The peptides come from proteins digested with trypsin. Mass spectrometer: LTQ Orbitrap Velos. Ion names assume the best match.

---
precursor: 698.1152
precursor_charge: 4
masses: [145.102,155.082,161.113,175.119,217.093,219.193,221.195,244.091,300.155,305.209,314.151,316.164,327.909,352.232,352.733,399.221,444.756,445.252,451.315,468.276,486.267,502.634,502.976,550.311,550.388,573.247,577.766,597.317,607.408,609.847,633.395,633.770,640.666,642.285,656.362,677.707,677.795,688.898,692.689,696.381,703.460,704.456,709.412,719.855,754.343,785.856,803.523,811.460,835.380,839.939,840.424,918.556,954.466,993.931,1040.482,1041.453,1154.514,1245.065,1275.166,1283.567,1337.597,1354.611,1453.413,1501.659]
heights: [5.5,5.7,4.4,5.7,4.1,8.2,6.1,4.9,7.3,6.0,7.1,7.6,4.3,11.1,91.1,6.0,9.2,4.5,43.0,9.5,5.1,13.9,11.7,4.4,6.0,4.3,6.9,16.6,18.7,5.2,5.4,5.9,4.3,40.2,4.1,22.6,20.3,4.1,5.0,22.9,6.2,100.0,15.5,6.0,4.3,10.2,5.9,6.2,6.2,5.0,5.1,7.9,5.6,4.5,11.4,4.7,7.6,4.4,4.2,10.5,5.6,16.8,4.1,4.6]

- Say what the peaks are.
  451.315 → y1
550.388 → y2
607.408 → y3
704.456 → y4
352.733 → y4^2+
803.523 → y5
918.556 → y6
468.276 → b1
597.317 → b2
696.381 → b3
1040.482 → b6
1154.514 → b7
1283.567 → b8
1354.611 → b9
1501.659 → b10
709.412 → y11-18^2+
1337.597 → b9-17
155.082 → int. PG
244.091 → int. NE
300.155 → int. ALD
399.221 → int. VALD

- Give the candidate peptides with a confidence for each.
  [iTRAQ8plex]-YEVNDDNEAFSVALDVPGVK[iTRAQ8plex] - 0.99

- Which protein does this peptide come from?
  SHSP domain-containing protein (PHATRDRAFT_46448, B7G195), residues 140 to 159.

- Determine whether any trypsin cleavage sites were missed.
  None present.